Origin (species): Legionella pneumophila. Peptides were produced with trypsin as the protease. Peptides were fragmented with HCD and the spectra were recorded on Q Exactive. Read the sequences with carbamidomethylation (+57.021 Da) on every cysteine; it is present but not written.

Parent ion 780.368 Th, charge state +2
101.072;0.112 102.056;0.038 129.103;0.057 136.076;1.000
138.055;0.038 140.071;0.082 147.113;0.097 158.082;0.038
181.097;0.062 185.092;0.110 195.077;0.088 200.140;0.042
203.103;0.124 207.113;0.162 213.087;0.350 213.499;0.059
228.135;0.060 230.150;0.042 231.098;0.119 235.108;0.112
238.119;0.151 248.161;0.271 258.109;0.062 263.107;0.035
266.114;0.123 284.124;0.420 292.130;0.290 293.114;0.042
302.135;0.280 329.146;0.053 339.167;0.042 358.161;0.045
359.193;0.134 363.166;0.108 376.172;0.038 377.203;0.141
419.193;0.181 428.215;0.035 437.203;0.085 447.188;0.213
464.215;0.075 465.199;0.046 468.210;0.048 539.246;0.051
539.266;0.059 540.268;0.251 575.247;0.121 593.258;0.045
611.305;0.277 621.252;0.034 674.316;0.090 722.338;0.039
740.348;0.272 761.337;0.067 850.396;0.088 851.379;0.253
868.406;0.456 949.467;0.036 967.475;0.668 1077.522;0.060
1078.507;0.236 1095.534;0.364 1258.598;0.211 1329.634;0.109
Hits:
* ETAYQVQEAYETK | 0.99
Mods: none; Chemical formula: C68H102N16O26; Monoisotopic mass: 1558.7151 Da; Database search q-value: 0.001; Residues whose order the peaks leave open: E1-T2
Explained peaks: Imm-Q = 101.072 | a1 = 102.056 | y1-H2O = 129.103 | Imm-Y = 136.076 | y1 = 147.113 | int. QV-CO = 200.140 | a2 = 203.103 | int. AY-CO = 207.113 | b2-H2O = 213.087 | int. QV = 228.135 | y2-H2O = 230.150 | b2 = 231.098 | int. AY = 235.108 | y2 = 248.161 | int. QE = 258.109 | b3-H2O = 284.124 | int. YQ = 292.130 | int. YE = 293.114 | b3 = 302.135 | int. QEA = 329.146 | y3-H2O = 359.193 | int. AYQ = 363.166 | y3 = 377.203 | int. VQEA = 428.215 | a4 = 437.203 | b4-H2O = 447.188 | int. TAYQ = 464.215 | b4 = 465.199 | y9-H2O(2+) = 539.266 | y4 = 540.268 | b5-H2O = 575.247 | b5 = 593.258 | y5 = 611.305 | b6-H2O = 674.316 | y6-H2O = 722.338 | y6 = 740.348 | y7-H2O = 850.396 | y7-NH3 = 851.379 | y7 = 868.406 | y8-H2O = 949.467 | y8 = 967.475 | y9-H2O = 1077.522 | y9-NH3 = 1078.507 | y9 = 1095.534 | y10 = 1258.598 | y11 = 1329.634